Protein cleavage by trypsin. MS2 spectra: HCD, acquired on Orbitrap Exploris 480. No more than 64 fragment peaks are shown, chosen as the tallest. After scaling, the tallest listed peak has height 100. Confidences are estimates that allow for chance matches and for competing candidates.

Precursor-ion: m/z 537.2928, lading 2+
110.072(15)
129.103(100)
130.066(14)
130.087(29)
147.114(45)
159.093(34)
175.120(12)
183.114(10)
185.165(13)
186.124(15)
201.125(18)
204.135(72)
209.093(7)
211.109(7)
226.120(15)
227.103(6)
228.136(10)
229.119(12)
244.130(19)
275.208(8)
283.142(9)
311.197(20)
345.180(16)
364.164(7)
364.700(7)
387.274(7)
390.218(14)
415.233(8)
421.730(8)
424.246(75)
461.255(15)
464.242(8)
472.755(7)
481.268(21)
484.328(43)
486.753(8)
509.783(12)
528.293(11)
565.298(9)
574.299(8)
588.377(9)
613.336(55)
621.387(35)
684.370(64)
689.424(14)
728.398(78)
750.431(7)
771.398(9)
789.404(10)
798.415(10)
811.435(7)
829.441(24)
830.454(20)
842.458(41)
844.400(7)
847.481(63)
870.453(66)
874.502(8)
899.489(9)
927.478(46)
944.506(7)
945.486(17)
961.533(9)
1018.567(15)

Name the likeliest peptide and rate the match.
VLREDAWGK [secure, 99%]

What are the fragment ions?
129.103: y1-H2O+
130.087: y1-NH3+
147.114: y1+
159.093: immonium W
185.165: a2+
186.124: y2-H2O+
204.135: y2+
390.218: y3+
461.255: y4+
464.242: b8++
528.293: parent-H2O++
613.336: b5+
684.370: b6+
842.458: a7+
844.400: y7-NH3+
870.453: b7+
927.478: b8+
Likely interfering peptide: VTKEETTIVEGSGQTAEIKK/4 at m/z 537.79, with b2+ 201.125, y2+ 275.208, y5+ 588.377, y6+ 689.424, b7+ 789.404, y8+ 874.502, y9+ 961.533, y10+ 1018.567